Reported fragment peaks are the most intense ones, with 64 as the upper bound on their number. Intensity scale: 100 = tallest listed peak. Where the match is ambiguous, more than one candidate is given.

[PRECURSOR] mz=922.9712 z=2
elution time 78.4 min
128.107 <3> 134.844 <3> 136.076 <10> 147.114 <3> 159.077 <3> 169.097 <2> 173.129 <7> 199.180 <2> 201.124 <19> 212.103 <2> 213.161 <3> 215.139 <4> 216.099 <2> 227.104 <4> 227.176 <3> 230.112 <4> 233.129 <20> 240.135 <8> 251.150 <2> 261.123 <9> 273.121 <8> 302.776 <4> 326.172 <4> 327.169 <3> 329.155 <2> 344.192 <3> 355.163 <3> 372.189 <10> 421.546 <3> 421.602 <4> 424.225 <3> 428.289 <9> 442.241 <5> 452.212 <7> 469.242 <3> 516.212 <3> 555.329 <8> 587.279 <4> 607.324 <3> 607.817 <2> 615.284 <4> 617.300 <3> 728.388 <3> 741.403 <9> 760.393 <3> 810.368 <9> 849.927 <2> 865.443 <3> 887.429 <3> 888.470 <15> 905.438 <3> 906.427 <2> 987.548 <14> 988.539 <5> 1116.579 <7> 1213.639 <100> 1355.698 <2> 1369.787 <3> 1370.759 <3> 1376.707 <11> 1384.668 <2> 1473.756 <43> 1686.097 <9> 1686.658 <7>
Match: VTGNPYPEVFWLIN[Ammonia-loss]GR, probability 0.70
Observed mass: 1843.928 Da
Labelled peaks:
128.107 <3> [unknown] 134.844 <3> [unknown] 136.076 <10> [imm Y] 147.114 <3> [unknown] 159.077 <3> [internal-TG] 169.097 <2> [unknown] 173.129 <7> [a2] 199.180 <2> [internal-LI-28] 201.124 <19> [b2] 212.103 <2> [internal-NP] 213.161 <3> [unknown] 215.139 <4> [unknown] 216.099 <2> [unknown] 227.104 <4> [internal-PE] 227.176 <3> [internal-LI] 230.112 <4> [unknown] 233.129 <20> [internal-PY-28] 240.135 <8> [b3-18] 251.150 <2> [unknown] 261.123 <9> [internal-PY] 273.121 <8> [internal-TGN] 302.776 <4> [unknown] 326.172 <4> [internal-PEV] 327.169 <3> [unknown] 329.155 <2> [y3] 344.192 <3> [a4] 355.163 <3> [b4-17] 372.189 <10> [b4] 421.546 <3> [unknown] 421.602 <4> [unknown] 424.225 <3> [unknown] 428.289 <9> [unknown] 442.241 <5> [y4] 452.212 <7> [b5-17] 469.242 <3> [b5] 516.212 <3> [unknown] 555.329 <8> [y5] 587.279 <4> [unknown] 607.324 <3> [y10^2+] 607.817 <2> [unknown] 615.284 <4> [b6-17] 617.300 <3> [unknown] 728.388 <3> [unknown] 741.403 <9> [y6] 760.393 <3> [unknown] 810.368 <9> [unknown] 849.927 <2> [unknown] 865.443 <3> [unknown] 887.429 <3> [unknown] 888.470 <15> [y7] 905.438 <3> [unknown] 906.427 <2> [unknown] 987.548 <14> [y8] 988.539 <5> [unknown] 1116.579 <7> [y9] 1213.639 <100> [y10] 1355.698 <2> [unknown] 1369.787 <3> [unknown] 1370.759 <3> [unknown] 1376.707 <11> [y11] 1384.668 <2> [unknown] 1473.756 <43> [y12] 1686.097 <9> [unknown] 1686.658 <7> [unknown]

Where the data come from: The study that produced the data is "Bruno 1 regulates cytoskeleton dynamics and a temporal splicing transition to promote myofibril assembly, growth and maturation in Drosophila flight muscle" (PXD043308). The sample was obtained from Drosophila melanogaster. Sample conditions: material: flight muscle. Proteins were proteolysed with trypsin. Instrument used: Q Exactive HF. Fragmentation used: HCD.